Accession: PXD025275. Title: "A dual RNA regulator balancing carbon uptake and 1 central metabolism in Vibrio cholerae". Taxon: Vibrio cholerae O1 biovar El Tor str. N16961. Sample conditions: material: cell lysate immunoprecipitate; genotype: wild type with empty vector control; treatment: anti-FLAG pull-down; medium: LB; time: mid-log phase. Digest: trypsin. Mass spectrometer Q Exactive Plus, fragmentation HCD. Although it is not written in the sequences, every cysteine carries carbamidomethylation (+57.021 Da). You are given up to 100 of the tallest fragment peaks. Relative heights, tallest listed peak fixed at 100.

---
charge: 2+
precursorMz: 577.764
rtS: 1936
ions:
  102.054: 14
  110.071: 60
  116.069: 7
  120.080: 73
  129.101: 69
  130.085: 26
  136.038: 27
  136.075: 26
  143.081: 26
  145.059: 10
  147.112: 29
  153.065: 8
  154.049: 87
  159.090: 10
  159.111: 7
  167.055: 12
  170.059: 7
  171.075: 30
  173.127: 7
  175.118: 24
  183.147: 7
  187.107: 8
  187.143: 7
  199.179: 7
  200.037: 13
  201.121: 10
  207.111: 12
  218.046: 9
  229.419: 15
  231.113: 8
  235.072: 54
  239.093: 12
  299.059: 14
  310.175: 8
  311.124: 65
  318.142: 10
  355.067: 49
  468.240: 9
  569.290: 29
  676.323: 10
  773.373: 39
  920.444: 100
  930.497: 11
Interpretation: SM[+15.9949]FGFTGTYK
Confidence: 0.99
Mods: oxidation on M2; Cleavages seen: 6 of 9; Taxon: Vibrio cholerae; Observed mass: 1153.513 Da
Explained peaks:
imm(F): 120.080
y1-H2O: 129.101
y1-NH3: 130.085
imm(Y): 136.075
y1: 147.112
b2-CH4SO: 171.075
b2: 235.072
y2: 310.175
b3-CH4SO: 318.142
y4: 468.240
y5: 569.290
y7: 773.373
y8: 920.444